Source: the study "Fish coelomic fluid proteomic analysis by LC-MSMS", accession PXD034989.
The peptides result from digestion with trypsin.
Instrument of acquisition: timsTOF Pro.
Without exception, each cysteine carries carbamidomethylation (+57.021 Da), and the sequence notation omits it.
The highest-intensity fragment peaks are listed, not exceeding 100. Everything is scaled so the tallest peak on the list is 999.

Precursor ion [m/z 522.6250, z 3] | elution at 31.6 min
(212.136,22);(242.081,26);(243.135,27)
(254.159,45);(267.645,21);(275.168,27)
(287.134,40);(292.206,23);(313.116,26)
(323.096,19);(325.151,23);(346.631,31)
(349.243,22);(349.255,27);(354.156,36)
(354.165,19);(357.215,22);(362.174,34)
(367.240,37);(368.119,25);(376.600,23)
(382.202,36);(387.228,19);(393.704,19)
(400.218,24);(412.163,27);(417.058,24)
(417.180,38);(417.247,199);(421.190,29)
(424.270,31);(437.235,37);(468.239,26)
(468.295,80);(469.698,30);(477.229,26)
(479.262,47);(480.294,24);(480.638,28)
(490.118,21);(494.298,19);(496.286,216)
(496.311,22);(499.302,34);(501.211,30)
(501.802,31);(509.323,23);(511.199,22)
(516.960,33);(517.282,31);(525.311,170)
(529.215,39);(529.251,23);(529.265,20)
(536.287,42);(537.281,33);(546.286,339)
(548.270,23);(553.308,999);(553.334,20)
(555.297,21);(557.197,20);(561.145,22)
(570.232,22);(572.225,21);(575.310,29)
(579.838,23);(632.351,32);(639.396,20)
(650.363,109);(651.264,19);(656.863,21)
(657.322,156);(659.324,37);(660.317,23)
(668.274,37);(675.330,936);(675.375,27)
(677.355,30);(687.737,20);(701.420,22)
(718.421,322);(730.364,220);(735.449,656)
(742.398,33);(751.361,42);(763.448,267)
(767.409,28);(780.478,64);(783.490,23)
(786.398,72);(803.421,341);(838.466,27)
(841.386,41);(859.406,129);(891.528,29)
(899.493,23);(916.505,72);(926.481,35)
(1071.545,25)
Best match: RPLEGPLKEELER, probability 99%
PTMs: none
Formula: C68H116N20O22
Calculated mass: 1564.8573 Da
Mass error: -2.6 ppm
Intensity explained: 65%
Backbone bonds with an ion: 9 of 12
Neutral mass: 1564.853 Da
Peak assignments: {"y3": 417.247, "y4": 546.286, "y5": 675.330, "y6": 803.421, "y7": 916.505, "y11^2+": 656.863, "b2": 254.159, "b3": 367.240, "b4": 496.286, "b5": 553.308, "b6": 650.363, "b7": 763.448, "b8": 891.528, "b10^2+": 575.310, "y2-NH3": 287.134, "y3-NH3": 400.218, "y4-NH3": 529.265, "y5-H2O": 657.322, "y6-NH3": 786.398, "y6-NH3^2+": 393.704, "y7-NH3": 899.493, "b4-NH3": 479.262, "b5-NH3": 536.287, "b6-H2O": 632.351, "a5": 525.311, "a7": 735.449, "prec-NH3^3+": 516.960}